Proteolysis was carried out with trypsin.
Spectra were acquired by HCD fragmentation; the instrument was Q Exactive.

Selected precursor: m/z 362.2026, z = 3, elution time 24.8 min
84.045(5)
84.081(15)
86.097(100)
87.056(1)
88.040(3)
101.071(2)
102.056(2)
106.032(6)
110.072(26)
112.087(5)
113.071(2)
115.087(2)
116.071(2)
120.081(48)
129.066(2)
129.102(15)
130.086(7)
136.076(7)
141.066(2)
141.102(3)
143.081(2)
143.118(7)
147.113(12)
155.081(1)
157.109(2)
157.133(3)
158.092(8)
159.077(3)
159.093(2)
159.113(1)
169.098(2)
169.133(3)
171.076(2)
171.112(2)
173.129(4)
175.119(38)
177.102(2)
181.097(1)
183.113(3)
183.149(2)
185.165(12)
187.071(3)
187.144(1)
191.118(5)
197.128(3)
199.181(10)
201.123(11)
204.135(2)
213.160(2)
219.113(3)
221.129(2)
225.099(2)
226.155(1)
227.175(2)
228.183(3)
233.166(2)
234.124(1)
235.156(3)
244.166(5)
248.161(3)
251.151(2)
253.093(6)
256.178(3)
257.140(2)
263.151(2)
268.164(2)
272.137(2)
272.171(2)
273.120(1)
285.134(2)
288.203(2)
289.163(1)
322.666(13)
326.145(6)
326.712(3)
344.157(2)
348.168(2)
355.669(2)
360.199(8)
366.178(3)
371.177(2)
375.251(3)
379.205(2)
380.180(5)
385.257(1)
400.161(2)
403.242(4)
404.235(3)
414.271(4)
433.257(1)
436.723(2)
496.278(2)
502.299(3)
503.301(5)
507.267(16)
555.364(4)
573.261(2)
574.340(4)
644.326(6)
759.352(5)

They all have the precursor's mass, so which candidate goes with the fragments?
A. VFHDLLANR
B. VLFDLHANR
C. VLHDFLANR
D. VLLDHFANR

VLLDHFANR, choice D. Ion types: b and y; matched: 3 for A, 5 for B, 5 for C and 10 for D.

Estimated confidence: 0.99
Assignments: 86.097 [immonium L/I], 87.056 [immonium N], 88.040 [immonium D], 110.072 [immonium H], 112.087 [immonium R-NH3], 120.081 [immonium F], 157.109 [y1-H2O], 158.092 [y1-NH3], 175.119 [y1], 185.165 [a2], 191.118 [int(FA-CO)], 199.181 [int(LL-CO)], 213.160 [b2], 219.113 [int(FA)], 225.099 [int(DH-CO)], 227.175 [int(LL)], 253.093 [int(DH)], 257.140 [int(HF-CO)], 272.137 [y2-NH3], 285.134 [int(HF)], 289.163 [y2], 322.666 [y5++], 360.199 [y3], 366.178 [int(LDH)], 371.177 [y6-H2O++], 380.180 [y6++], 400.161 [int(DHF)], 436.723 [y7++], 507.267 [y4], 644.326 [y5], 759.352 [y6]